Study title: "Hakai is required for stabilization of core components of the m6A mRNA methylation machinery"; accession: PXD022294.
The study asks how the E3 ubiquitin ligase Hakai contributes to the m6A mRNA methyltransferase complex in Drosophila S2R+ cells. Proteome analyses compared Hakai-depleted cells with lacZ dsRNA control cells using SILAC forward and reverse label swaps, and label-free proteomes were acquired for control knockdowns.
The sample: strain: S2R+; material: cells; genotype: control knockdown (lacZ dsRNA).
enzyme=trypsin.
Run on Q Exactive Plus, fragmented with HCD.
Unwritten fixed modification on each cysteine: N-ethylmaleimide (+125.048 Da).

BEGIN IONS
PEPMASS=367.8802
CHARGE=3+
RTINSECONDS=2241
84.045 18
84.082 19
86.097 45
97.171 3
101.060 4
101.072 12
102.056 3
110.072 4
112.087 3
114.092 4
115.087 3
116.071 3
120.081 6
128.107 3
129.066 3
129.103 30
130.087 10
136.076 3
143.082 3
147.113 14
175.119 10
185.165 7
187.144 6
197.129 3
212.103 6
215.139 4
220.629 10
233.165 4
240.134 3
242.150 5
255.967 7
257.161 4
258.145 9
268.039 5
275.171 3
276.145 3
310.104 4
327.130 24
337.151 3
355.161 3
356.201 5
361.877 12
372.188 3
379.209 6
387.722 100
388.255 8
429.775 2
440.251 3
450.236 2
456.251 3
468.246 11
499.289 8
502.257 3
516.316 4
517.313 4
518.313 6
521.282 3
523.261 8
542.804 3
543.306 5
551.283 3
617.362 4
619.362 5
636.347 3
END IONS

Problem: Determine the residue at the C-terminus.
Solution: K, that is, lysine.

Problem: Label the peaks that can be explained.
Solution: 84.05 Q-NH3 immonium; 84.08 K-NH3 immonium; 86.10 L/I immonium; 101.07 a1; 129.10 y1-H2O; 130.09 y1-NH3; 147.11 y1; 257.16 y2-H2O; 258.15 y2-NH3; 275.17 y2; 355.16 b3-NH3; 361.88 p-H2O 3+; 372.19 b3; 388.26 y3; 429.78 y7 2+; 468.25 b4-NH3; 499.29 y4-NH3; 516.32 y4; 617.36 y5

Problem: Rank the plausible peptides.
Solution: QDKITQLQK [high, 99%]

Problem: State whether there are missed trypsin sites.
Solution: 1, after K3.